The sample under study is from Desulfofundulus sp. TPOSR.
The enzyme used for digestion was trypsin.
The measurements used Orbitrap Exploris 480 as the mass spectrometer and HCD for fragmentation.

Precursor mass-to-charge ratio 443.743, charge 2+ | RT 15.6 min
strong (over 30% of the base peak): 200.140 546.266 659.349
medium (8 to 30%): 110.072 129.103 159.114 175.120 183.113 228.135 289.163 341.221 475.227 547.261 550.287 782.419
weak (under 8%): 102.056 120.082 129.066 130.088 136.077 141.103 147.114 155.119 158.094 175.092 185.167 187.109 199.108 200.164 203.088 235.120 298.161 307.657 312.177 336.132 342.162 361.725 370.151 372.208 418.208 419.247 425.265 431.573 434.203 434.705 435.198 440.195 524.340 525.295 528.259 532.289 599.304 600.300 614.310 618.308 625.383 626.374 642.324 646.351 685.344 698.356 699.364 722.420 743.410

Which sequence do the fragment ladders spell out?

Precursor m/z 443.743 at 2+ works out to 885.471 Da neutral mass.

y series read C-terminus first; origin at water plus a proton (19.018):
y1 175.120: +156.102 = R
y ion 289.163: +114.043 = maybe N, or G + G
y ion 418.208: +129.045 = E
y ion 475.227: +57.019 = G
y ion 546.266: +71.039 = A
y ion 659.349: +113.083 = L/I
From: last y ion; to: whole peptide (MH+); difference: 227.13 = a mass that would fit A + R, or L/I + N, or Q + V

We read the b series from the N-terminus, starting from a proton (1.007):
b2 228.135: +227.128 = a mass that would fit A + R, or L/I + N, or Q + V
b3 341.221: +113.086 = L/I

Reading, N- to C-terminus: [gap 227.128]LAGE[gap 114.043]R (unresolved stretches are given as masses). Each L may be isoleucine.

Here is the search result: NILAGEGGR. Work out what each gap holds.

Gap 227.128 -> NI (227.127)
Gap 114.043 -> GG (114.043)
Its calculated mass is 885.467 Da, and the precursor gives 885.471.

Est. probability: 99%
Marked peaks:
m/z 175.120: y1
m/z 289.163: y3
m/z 418.208: y4
m/z 475.227: y5
m/z 546.266: y6
m/z 659.349: y7
m/z 228.135: b2
m/z 341.221: b3
m/z 158.094: y1-NH3
m/z 528.259: y6-H2O
m/z 642.324: y7-NH3
m/z 200.140: a2
m/z 129.066: internal-AG
m/z 102.056: immonium E